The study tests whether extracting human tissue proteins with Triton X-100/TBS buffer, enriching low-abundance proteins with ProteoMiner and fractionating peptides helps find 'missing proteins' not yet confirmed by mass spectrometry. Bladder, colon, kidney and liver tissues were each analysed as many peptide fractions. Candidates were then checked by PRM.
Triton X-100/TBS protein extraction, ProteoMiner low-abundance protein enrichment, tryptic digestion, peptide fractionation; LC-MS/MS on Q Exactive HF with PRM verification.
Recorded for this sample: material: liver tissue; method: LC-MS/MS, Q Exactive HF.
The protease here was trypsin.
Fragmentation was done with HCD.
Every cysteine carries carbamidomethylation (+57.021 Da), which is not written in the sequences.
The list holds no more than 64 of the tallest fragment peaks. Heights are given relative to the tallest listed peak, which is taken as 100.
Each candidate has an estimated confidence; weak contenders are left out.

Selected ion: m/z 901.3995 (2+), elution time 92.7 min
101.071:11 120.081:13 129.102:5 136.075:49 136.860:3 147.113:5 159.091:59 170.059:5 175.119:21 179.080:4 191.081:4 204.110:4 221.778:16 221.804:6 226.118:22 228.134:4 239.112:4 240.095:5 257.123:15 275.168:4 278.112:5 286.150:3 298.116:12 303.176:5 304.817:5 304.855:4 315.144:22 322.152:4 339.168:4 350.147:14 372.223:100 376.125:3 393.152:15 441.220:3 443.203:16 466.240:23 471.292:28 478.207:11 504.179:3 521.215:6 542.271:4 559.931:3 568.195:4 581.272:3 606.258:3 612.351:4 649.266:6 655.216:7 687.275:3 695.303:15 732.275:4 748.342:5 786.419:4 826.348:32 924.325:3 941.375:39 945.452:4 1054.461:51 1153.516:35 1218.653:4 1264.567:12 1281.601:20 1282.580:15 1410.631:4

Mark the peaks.
175.12	y1 +R
303.18	y2 +Q
466.24	y3 +Y
581.27	y4 +D
695.30	y5 +N
826.35	y6 +M
941.38	y7 +D
1054.46	y8 +I
1153.52	y9 +V
1281.60	y10 +Q
393.15	b2 +[+43.0058]-YW
521.22	b3 +Q
649.27	b4 +Q
748.34	b5 +V
286.15	y2-NH3
1264.57	y10-NH3
504.18	b3-NH3
179.08	a1
228.13	internal QV
257.12	internal QQ
315.14	internal WQ
443.20	internal WQQ
542.27	internal WQQV
101.07	imm. Q
136.08	imm. Y
159.09	imm. W

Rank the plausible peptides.
[+43.0058]-YWQQVIDMNDYQR (0.99)

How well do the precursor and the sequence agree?
Calculated m/z: 901.4018; error: -2.5 ppm.

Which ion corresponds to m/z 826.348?
Ion: y6. m/z: 826.348. Corresponds to the last 6 residues (MNDYQR), charge 1+.

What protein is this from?
UDP-glucose 6-dehydrogenase (UGDH, O60701), residues 299 to 311.